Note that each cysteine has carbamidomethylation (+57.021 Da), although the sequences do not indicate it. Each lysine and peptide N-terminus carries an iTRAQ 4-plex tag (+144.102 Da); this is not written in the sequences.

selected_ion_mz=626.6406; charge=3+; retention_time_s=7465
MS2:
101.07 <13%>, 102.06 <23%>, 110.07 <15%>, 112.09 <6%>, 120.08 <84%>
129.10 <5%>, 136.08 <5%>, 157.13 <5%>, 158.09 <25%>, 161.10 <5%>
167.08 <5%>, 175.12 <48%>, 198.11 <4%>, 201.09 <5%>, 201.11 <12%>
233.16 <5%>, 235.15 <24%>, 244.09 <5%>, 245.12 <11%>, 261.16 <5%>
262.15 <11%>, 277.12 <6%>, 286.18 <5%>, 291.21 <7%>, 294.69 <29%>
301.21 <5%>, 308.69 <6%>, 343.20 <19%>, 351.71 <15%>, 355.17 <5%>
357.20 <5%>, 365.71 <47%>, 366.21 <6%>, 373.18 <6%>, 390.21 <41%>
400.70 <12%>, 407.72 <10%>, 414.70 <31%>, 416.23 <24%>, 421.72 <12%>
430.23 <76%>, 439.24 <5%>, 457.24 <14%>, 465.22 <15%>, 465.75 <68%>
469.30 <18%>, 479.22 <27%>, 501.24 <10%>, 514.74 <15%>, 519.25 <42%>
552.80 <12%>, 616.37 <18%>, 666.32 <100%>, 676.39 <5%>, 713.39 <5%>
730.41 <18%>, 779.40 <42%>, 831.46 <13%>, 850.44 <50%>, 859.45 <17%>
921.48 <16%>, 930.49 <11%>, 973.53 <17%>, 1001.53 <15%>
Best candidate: RVS[Phospho]FNEAALFEQSR
Confidence: high, 99%
Mods: phosphorylation on S3; Molecular formula: C76[13C]3H125N23[15N]O27P; Calculated mass: 1876.8955 Da; Precursor mass error: +2.4 ppm; From protein: Voltage-dependent calcium channel beta subunit-associated regulatory protein (Cbarp, Q66L44); Position in protein: 127-140; Taxon: Mus musculus; Precursor neutral mass: 1876.900 Da; Residues the ladder does not order: V2-N5
Identified fragments: y1 +R (175.12), y2 +S (262.15), y3 +Q (390.21), y4 +E (519.25), y5 +F (666.32), y6 +L (779.40), y7 +A (850.44), y8 +A (921.48), b1 +R (301.21), b5++ (414.70), b6++ +E (479.22), b7++ +A (514.74), y1-NH3 (158.09), y2-NH3 (245.12), y3-NH3 (373.18), y4-H2O (501.24), b3-H3PO4 (469.30), b3-H3PO4++ (235.15), b4-H3PO4 (616.37), b4-H3PO4++ (308.69), b5-H3PO4 (730.41), b5-H3PO4++ (365.71), b6-H3PO4 (859.45), b6-H3PO4++ (430.23), b7-H3PO4 (930.49), b7-H3PO4++ (465.75), b8-H3PO4 (1001.53), EA internal (201.09), LF-CO internal (233.16), NE internal (244.09), LF internal (261.16), FE internal (277.12), imm. Q (101.07), imm. E (102.06), imm. R-NH3 (112.09), imm. F (120.08)

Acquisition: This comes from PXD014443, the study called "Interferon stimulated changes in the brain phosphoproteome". Sample species: Mus musculus. Sample conditions: material: primary astrocytes; extract: singly phosphorylated peptides; fraction: 2. Digestion was done with trypsin. Instrument for these spectra: Q Exactive.